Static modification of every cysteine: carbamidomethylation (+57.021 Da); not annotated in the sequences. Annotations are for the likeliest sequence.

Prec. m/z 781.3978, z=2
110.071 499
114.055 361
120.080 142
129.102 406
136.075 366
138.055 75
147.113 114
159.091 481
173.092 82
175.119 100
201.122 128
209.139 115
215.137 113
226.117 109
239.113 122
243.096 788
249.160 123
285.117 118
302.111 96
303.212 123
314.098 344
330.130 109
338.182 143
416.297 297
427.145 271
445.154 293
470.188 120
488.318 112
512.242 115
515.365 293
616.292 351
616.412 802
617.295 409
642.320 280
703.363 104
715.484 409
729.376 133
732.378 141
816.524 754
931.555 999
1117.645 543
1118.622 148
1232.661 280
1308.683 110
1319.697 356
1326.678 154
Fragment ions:
- b1+, 114.055
- y1-H2O+, 129.102
- y1+, 147.113
- imm. W, 159.091
- internal-TV, 201.122
- b2+, 243.096
- internal-DW, 302.111
- y2+, 303.212
- b3+, 330.130
- y3+, 416.297
- b4-H2O+, 427.145
- b4+, 445.154
- y4+, 515.365
- y5+, 616.412
- y6+, 715.484
- y7+, 816.524
- y8+, 931.555
- y9+, 1117.645
- y10+, 1232.661
- y11+, 1319.697
Candidates, best first:
* [Acetyl]-AESDWDTVTVLRK, 0.99
Chemical formula: C68H108N18O24
Monoisotopic mass: 1560.7784 Da
Matched intensity: 63%
Cleavages seen: 12 of 12
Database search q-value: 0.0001
Order taken from the database: none

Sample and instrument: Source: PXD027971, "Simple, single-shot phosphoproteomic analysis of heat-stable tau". The study's record names Macaca mulatta and Rattus norvegicus. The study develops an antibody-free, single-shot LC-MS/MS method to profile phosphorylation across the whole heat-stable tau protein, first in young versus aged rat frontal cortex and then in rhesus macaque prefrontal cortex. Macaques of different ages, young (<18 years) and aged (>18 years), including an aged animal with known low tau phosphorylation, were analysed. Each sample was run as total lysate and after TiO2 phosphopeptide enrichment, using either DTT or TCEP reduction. The sample: material: dorsolateral prefrontal cortex; time: 7 years of age; age group: young; extract: heat-stable fraction, total lysate (unenriched). The proteins were cleaved with trypsin. MS instrument: Q Exactive.